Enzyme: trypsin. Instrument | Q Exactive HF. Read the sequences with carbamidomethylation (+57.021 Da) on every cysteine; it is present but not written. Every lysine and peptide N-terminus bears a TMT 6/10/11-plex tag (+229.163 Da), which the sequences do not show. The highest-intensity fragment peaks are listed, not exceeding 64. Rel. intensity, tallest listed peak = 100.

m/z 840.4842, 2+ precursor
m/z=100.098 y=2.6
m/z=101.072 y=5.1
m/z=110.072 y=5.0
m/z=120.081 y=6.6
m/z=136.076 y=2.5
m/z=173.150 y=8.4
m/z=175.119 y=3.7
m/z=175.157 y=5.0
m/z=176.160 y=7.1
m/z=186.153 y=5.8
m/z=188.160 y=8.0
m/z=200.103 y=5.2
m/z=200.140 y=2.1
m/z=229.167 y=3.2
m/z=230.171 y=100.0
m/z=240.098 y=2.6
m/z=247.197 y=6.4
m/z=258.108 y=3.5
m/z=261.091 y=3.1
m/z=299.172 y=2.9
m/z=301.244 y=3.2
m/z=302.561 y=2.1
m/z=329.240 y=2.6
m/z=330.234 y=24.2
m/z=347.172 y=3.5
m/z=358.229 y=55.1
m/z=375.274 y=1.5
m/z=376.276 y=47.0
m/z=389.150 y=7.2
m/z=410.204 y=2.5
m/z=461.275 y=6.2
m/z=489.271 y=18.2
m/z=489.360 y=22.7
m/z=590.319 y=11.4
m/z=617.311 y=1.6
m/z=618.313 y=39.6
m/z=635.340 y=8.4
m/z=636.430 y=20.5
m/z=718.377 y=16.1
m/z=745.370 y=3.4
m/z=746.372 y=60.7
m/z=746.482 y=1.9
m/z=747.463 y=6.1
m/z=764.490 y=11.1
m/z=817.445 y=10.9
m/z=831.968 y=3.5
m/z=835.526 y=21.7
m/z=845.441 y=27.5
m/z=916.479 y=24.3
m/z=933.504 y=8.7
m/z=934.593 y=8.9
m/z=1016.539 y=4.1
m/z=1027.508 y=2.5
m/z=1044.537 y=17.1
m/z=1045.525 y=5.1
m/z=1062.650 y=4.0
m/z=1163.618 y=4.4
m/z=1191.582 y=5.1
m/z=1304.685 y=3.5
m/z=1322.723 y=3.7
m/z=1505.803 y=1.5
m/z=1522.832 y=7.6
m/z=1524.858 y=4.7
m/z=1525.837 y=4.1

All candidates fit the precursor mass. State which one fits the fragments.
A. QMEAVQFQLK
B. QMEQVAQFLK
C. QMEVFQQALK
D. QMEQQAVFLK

The answer is B, QMEQVAQFLK. Matching the b and y ions to the spectrum gives 11 for A, 15 for B, 9 for C and 13 for D.

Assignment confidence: almost certain
Interpreted peaks: 376.276 [y1 +K] | 489.360 [y2 +L] | 636.430 [y3 +F] | 764.490 [y4 +Q] | 835.526 [y5 +A] | 934.593 [y6 +V] | 1062.650 [y7 +Q] | 358.229 [b1 +Q] | 489.271 [b2 +M] | 618.313 [b3 +E] | 746.372 [b4 +Q] | 845.441 [b5 +V] | 916.479 [b6 +A] | 1044.537 [b7 +Q] | 1304.685 [b9 +FL] | 746.482 [y4-H2O] | 747.463 [y4-NH3] | 1027.508 [b7-NH3] | 330.234 [a1] | 461.275 [a2] | 590.319 [a3] | 718.377 [a4] | 817.445 [a5] | 1016.539 [a7] | 831.968 [parent-NH3^2] | 200.103 [AQ internal] | 240.098 [EQ-H2O internal] | 258.108 [EQ internal] | 261.091 [ME internal] | 299.172 [QVA internal] | 347.172 [AQF internal] | 389.150 [MEQ internal] | 101.072 [Q immonium] | 120.081 [F immonium] | 230.171 [cleaved tag]